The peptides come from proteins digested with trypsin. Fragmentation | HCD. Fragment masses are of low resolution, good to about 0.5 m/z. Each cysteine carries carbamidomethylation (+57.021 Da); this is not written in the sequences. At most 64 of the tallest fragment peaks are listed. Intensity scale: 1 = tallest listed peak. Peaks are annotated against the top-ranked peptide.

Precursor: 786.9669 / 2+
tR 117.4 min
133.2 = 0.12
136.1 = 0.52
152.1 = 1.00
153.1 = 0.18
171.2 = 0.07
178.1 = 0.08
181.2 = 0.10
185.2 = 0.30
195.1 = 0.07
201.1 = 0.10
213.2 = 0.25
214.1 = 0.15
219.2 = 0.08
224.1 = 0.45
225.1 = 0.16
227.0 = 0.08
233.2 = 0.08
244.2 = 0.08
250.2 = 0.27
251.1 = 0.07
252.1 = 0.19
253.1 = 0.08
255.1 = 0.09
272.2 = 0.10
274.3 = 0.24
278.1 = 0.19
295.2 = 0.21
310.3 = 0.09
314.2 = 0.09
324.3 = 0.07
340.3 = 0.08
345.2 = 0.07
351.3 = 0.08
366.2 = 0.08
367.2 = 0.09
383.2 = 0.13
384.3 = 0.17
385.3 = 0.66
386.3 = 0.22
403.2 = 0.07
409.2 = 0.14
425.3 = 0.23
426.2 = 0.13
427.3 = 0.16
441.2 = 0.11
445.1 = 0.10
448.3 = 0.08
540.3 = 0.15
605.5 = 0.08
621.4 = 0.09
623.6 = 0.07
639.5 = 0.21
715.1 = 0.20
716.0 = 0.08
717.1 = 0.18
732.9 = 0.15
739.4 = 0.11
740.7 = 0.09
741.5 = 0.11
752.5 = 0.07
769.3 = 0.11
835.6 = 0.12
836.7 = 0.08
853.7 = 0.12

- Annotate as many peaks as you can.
  136.1 is Imm-Y; 185.2 is a2; 195.1 is b2-H2O; 213.2 is b2; 295.2 is y2; 314.2 is b3; 383.2 is a4; 409.2 is y3; 540.3 is b5; 621.4 is y5; 853.7 is b8

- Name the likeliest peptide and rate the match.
  * VLTPETVLVLVNYI (0.99)

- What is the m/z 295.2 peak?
  The ion observed at m/z 295.2 is y2. It represents the last 2 residues (YI), charge 1+.

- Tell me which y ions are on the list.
  y2, y3 and y5.